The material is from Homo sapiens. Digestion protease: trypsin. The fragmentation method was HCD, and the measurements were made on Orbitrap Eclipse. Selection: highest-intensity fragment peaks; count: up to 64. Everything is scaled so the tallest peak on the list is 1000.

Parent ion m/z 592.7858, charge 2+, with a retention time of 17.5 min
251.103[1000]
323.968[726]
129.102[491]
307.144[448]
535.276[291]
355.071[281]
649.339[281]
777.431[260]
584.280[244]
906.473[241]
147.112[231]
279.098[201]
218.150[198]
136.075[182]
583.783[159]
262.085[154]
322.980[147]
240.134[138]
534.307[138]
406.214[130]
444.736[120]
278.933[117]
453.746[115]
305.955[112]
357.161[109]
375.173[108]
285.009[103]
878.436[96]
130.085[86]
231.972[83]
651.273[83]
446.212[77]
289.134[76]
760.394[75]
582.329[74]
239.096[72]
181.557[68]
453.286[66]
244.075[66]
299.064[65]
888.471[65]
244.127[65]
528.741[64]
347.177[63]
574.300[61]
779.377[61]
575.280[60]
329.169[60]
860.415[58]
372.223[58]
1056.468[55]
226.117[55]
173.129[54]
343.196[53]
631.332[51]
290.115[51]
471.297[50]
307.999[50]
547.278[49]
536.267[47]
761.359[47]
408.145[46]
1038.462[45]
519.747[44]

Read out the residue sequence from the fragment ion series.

For the precursor at m/z 592.7858 in charge state 2+, the neutral mass is 1183.557 Da.

Here is the y series, read from the C-terminus and starting from water plus a proton (19.018):
y1 147.112: +128.094 = K
y2 307.144: +160.032 = C(+57.02)
y3 406.214: +99.070 = V
y4 534.307: +128.093 = K
y5 649.339: +115.032 = D
y6 777.431: +128.092 = K
y7 906.473: +129.042 = E
The gap from the last y ion to the whole peptide (MH+) is 278.09, which corresponds to a gap that could be D + Y, or F + M, or M + M(+15.99)

b ladder (N-terminus first), start = proton (1.007):
b2 279.098: +278.091 = a gap that could be D + Y, or F + M, or M + M(+15.99)
b3 408.145: +129.047 = E
b5 651.273: +243.128 = a gap that could be D + K, or R + S
b6 779.377: +128.104 = K
b7 878.436: +99.059 = V
b8 1038.462: +160.026 = C(+57.02)
Gap between the last b ion and the whole peptide (MH+, less water): 128.09 = K

Combined: [gap 278.091]EKDKVC[Carbamidomethyl]K. These steps give only the mass of each gap.

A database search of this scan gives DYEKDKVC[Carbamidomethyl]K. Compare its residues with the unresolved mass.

DY weighs 278.090, for the gap of 278.091.
The whole peptide comes to 1183.554 Da, against 1183.557 measured.

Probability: 0.99
Annotation: 147.112 = y1, 307.144 = y2, 406.214 = y3, 534.307 = y4, 649.339 = y5, 777.431 = y6, 906.473 = y7, 453.746 = y7++, 535.276 = y8++, 279.098 = b2, 408.145 = b3, 651.273 = b5, 779.377 = b6, 878.436 = b7, 1038.462 = b8, 129.102 = y1-H2O, 130.085 = y1-NH3, 289.134 = y2-H2O, 290.115 = y2-NH3, 631.332 = y5-H2O, 760.394 = y6-NH3, 888.471 = y7-H2O, 444.736 = y7-H2O++, 761.359 = b6-H2O, 860.415 = b7-H2O, 251.103 = a2, 583.783 = p-H2O++, 584.280 = p-NH3++, 471.297 = internal KDKV, 136.075 = Y immonium